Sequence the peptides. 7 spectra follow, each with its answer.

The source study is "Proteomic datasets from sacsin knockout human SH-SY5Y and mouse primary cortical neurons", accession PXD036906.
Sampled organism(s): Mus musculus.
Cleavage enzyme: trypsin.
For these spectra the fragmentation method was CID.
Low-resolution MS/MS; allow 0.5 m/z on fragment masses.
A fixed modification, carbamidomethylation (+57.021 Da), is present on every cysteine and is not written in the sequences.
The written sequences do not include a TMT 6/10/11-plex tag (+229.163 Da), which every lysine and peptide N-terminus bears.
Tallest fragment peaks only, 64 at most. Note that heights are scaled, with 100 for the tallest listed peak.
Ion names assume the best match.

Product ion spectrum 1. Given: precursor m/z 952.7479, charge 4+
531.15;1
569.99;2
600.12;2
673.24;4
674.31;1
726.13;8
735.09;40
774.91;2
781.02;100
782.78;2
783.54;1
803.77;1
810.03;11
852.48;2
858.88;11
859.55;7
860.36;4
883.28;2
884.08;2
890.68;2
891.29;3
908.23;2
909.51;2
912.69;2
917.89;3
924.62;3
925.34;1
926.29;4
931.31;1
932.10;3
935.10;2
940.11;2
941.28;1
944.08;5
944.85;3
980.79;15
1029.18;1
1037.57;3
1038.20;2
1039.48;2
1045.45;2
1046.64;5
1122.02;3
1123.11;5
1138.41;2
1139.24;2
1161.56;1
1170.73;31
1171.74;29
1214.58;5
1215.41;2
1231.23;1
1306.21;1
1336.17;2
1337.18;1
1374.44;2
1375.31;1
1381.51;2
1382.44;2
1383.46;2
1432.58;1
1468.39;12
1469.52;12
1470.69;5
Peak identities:
858.88 → y(16)²⁺
980.79 → y(19)²⁺ +GSV
1122.02 → y(22)²⁺ +PGE
1170.73 → y(23)²⁺ +P
781.02 → y(23)³⁺
810.03 → y(24)³⁺ +S
673.24 → b(5)
1039.48 → b(9)
735.09 → b(13)²⁺
1046.64 → b(20)²⁺
1037.57 → b(20)-H2O²⁺
674.31 → b(5) M+1
Peptide matches:
- SLDGAPIGVVDQSPPGEGSVPGPGVISYTTIQDGRR | probable
Calculated mass: 3806.9642 Da | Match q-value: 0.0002 | Protein match: Band 4.1-like protein 2 (Epb41l2, O70318) | Neutral mass: 3806.962 Da

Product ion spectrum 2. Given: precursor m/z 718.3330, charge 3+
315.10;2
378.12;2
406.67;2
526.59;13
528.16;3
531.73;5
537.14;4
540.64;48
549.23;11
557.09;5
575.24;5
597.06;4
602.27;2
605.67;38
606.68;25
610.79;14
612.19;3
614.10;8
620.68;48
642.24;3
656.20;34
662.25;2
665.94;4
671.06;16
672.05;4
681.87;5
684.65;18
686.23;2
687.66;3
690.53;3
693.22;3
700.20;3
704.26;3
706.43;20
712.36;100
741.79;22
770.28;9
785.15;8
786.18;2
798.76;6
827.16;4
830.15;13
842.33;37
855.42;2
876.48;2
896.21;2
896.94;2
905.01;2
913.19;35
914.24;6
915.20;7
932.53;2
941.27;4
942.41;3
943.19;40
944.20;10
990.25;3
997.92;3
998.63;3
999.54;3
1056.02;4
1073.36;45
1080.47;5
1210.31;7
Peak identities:
557.09 → y(7)
614.10 → y(8) +G
671.06 → y(9) +G
785.15 → y(10) +N
842.33 → y(11) +G
913.19 → y(12) +A
1073.36 → y(13) +C
537.14 → y(13)²⁺
1210.31 → y(14) +H
605.67 → y(14)²⁺
690.53 → y(16)²⁺ +GL
686.23 → b(7)
830.15 → b(9) +SG
943.19 → b(10) +L
1080.47 → b(11) +H
540.64 → b(11)²⁺
620.68 → b(12)²⁺ +C
656.20 → b(13)²⁺ +A
684.65 → b(14)²⁺ +G
741.79 → b(15)²⁺ +N
770.28 → b(16)²⁺ +G
798.76 → b(17)²⁺ +G
827.16 → b(18)²⁺ +G
941.27 → b(22)²⁺
712.36 → precursor-H2O³⁺
672.05 → y(9) M+1
786.18 → y(10) M+1
914.24 → y(12) M+1
944.20 → b(10) M+1
Peptide matches:
- NGGGGGGSGLHCAGNGGGGGGGPR | secure
Calculated mass: 2151.9779 Da | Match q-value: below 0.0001 | Protein match: Sorting nexin-27 (Snx27, Q3UHD6) | Neutral mass: 2151.977 Da

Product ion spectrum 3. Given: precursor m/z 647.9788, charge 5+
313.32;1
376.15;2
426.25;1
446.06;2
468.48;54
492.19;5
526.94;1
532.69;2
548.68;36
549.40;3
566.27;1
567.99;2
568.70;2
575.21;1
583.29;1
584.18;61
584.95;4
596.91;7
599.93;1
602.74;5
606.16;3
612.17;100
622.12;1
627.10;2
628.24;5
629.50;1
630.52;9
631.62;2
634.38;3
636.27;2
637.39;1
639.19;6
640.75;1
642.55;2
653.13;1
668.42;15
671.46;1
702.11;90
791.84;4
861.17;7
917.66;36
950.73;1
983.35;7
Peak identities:
596.91 → y(8)²⁺
702.11 → y(10)²⁺ +PI
634.38 → y(15)³⁺
791.84 → y(17)³⁺ +DK
668.42 → b(8)²⁺
861.17 → b(12)²⁺
917.66 → b(13)²⁺ +I
Peptide matches:
- QGSFTIDKPSSNIPIELIPHINK | probable
Calculated mass: 3234.8585 Da | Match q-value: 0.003 | Protein match: Centrosomal protein of 170 kDa (Cep170, Q6A065) | Neutral mass: 3234.858 Da

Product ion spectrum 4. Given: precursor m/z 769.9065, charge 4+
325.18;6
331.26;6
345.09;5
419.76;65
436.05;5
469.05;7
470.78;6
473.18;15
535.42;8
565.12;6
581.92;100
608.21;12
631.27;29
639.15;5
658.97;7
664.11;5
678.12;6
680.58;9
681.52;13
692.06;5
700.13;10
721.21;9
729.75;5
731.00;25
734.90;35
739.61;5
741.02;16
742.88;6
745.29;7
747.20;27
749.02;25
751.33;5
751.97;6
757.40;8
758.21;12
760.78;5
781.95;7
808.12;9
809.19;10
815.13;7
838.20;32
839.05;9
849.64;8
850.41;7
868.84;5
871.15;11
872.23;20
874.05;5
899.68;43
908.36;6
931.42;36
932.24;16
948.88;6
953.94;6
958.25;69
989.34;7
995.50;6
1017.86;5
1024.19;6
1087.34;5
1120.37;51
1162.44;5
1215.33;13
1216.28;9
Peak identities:
473.18 → y(2) +PK
741.02 → y(4) +TS(+79.97)
838.20 → y(5) +P
419.76 → y(5)²⁺
469.05 → y(6)²⁺ +V
1162.44 → y(8) +PQ
631.27 → y(9)²⁺ +V
680.58 → y(10)²⁺ +V
731.00 → y(11)²⁺ +T
781.95 → y(12)²⁺ +T
931.42 → y(15)²⁺ +PAM
995.50 → y(16)²⁺ +Q
758.21 → b(5)
871.15 → b(6) +I
958.25 → b(7) +S
1087.34 → b(8) +E
1215.33 → b(9) +Q
608.21 → b(9)²⁺
808.12 → b(13)²⁺
908.36 → b(15)²⁺ +TV
1120.37 → b(19)²⁺
581.92 → y(8)²⁺ or y(9)-H3PO4²⁺
839.05 → y(5) M+1
1216.28 → b(9) M+1
Peptide matches:
- LTQADISEQPAMTTVVPQVPTS(+79.97)PK | probable
- LTQADISEQPAMTTVVPQVPT(+79.97)SPK | outside chance
Calculated mass: 3075.5969 Da | Protein match: Ras association (RalGDS/AF-6) and pleckstrin homology domains 1 (Raph1, F2Z3U3) | Neutral mass: 3075.597 Da

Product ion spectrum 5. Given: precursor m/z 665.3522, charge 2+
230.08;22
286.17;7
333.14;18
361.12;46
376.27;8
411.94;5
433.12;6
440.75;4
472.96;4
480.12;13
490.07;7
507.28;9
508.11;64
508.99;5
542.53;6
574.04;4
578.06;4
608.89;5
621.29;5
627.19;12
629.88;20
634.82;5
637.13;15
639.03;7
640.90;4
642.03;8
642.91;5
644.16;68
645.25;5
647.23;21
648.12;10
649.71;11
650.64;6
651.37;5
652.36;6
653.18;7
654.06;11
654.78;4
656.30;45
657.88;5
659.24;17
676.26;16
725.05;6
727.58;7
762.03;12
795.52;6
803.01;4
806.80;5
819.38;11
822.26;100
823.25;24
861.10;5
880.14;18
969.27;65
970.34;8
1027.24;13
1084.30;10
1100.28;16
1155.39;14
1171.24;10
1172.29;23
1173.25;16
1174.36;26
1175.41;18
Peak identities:
507.28 → y(5)
654.06 → y(6) +F
822.26 → y(8) +PA
969.27 → y(9) +F
361.12 → b(1) +M
508.11 → b(2) +F
676.26 → b(4) +PA
880.14 → b(6) +FG
1027.24 → b(7) +F
1084.30 → b(8) +G
1155.39 → b(9) +A
433.12 → y(4)-NH3
637.13 → y(6)-NH3
333.14 → a(1)
480.12 → a(2)
656.30 → precursor-H2O²⁺
508.99 → b(2) M+1
970.34 → y(9) M+1
Peptide matches:
- MFPAFGFGAR | secure
Calculated mass: 1328.6903 Da | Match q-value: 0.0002 | Protein match: Copine-4 (Cpne4, Q8BLR2) | Neutral mass: 1328.690 Da

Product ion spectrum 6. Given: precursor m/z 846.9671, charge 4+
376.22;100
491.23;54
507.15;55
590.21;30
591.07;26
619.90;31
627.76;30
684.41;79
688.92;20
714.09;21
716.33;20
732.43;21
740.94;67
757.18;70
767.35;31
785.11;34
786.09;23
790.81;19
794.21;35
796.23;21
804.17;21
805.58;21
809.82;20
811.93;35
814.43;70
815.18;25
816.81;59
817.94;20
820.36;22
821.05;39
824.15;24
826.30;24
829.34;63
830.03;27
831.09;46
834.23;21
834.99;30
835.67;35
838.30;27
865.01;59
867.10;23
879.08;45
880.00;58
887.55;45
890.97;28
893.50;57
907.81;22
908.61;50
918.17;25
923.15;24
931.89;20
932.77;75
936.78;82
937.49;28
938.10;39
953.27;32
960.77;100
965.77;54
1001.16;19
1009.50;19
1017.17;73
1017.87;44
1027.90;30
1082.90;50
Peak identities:
376.22 → y(1) +K
491.23 → y(2) +D
590.21 → y(3) +V
960.77 → y(7)
953.27 → y(16)²⁺
1009.50 → y(17)²⁺ +L
908.61 → b(15)²⁺
937.49 → b(16)²⁺ +G
Peptide matches:
- VEAPQALSENVLFGMGNPLLDISAVVDK | probable
Calculated mass: 3383.8416 Da | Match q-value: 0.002 | Protein match: Adenosine kinase (Adk, P55264) | Neutral mass: 3383.839 Da

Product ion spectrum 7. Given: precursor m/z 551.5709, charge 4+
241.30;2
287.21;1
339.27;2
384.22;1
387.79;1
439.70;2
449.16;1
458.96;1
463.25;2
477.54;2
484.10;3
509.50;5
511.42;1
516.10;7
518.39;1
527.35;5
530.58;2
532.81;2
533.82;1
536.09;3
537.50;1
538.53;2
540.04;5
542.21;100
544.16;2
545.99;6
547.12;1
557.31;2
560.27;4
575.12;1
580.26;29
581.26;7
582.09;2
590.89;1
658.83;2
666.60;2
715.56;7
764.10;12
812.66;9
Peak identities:
560.27 → y(3) +PSK
764.10 → y(9)²⁺
812.66 → y(10)²⁺ +P
542.21 → y(10)³⁺
580.26 → b(4)
516.10 → b(11)-H3PO4³⁺
581.26 → b(4) M+1
Peptide matches:
- GPPVPPPPKHT(+79.97)PSK | probable
- GPPVPPPPKHTPS(+79.97)K | outside chance
Calculated mass: 2202.2535 Da | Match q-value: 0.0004 | Protein match: Myc box-dependent-interacting protein 1 (Bin1, O08539) | Neutral mass: 2202.254 Da